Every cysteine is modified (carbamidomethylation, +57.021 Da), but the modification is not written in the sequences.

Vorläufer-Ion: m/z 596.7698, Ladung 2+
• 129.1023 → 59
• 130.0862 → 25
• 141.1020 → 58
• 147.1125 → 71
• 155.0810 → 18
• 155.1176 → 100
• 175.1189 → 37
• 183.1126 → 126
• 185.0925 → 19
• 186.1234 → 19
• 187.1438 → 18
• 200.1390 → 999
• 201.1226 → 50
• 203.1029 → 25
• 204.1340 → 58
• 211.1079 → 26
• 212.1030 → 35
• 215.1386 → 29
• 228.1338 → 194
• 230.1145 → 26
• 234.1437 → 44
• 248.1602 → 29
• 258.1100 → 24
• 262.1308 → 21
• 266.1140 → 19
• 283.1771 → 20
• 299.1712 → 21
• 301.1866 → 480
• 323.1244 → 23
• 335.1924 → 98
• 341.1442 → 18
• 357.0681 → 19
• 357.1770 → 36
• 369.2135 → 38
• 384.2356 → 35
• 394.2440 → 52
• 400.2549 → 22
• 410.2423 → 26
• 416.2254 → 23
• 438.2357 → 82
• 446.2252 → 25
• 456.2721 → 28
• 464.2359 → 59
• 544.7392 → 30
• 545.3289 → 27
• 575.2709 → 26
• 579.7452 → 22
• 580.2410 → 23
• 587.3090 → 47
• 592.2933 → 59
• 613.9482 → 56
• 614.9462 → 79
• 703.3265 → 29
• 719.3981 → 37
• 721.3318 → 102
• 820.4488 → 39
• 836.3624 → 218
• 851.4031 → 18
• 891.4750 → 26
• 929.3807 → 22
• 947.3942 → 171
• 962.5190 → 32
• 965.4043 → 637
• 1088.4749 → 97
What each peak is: {"129.1023": "y1-H2O+", "130.0862": "y1-NH3+", "147.1125": "y1+", "200.1390": "a2+", "211.1079": "b2-NH3+", "228.1338": "b2+", "230.1145": "int(EQ-CO)", "234.1437": "y2+", "258.1100": "int(EQ)", "335.1924": "y3+", "357.1770": "b3+", "446.2252": "y4-H2O+", "464.2359": "y4+", "575.2709": "y5-NH3+", "592.2933": "y5+", "703.3265": "y6-H2O+", "721.3318": "y6+", "836.3624": "y7+", "947.3942": "y8-H2O+", "965.4043": "y8+"}
Ranking: {"NIEDEQETSK": "99%"}
Mods: none; Theoretical neutral mass: 1191.5255 Da; Intensity explained: 58%; Observed mass: 1191.525 Da; Stretches of unproven order: N1-I2

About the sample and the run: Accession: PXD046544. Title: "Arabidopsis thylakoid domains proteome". The sample comes from Arabidopsis thaliana. Sample details: strain: Col-0; genotype: wild type; material: thylakoid grana fraction. The protein sample was treated with trypsin for digestion. Fragmentation was carried out by HCD, with Q Exactive as the instrument.